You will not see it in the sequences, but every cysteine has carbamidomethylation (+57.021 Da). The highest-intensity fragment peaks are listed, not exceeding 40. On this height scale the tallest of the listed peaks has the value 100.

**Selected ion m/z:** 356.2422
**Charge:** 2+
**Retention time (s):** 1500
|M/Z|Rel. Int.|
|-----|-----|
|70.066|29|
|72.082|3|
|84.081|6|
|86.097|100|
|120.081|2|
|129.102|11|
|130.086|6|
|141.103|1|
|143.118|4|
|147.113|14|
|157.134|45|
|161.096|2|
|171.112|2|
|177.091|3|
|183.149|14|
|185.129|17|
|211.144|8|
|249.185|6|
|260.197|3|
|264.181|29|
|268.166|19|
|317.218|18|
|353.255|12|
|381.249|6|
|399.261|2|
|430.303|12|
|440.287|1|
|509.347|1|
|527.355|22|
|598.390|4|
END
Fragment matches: 147.113: y1+ +K | 260.197: y2+ +L | 317.218: y3+ +G | 430.303: y4+ +L | 527.355: y5+ +P | 264.181: y5++ | 598.390: y6+ +A | 185.129: b2+ +LA | 129.102: y1-H2O+ | 130.086: y1-NH3+ | 157.134: a2+ | 143.118: int(LG-CO) | 171.112: int(LG) | 183.149: int(PL-CO) | 211.144: int(PL) | 268.166: int(PLG) | 381.249: int(PLGL) | 70.066: P immonium | 84.081: K-NH3 immonium | 86.097: L/I immonium
Best candidate: LAPLGLK
Confidence: firm, 99%
Runners-up: none
Modified residues: none
Elemental formula: C34H62N8O8
Bond coverage: 6 of 6
Source protein: MAX gene-associated protein (MGA, Q8IWI9)
Location: 2989-2995

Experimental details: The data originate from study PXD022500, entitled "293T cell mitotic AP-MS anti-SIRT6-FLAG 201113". The biological material was derived from Homo sapiens. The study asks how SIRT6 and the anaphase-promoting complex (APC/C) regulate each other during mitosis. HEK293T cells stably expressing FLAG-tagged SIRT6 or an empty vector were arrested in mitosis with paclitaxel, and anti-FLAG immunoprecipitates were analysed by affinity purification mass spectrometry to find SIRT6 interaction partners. The protein sample was treated with trypsin for digestion. The mass spectrometer used was Q Exactive HF, with HCD as the fragmentation method.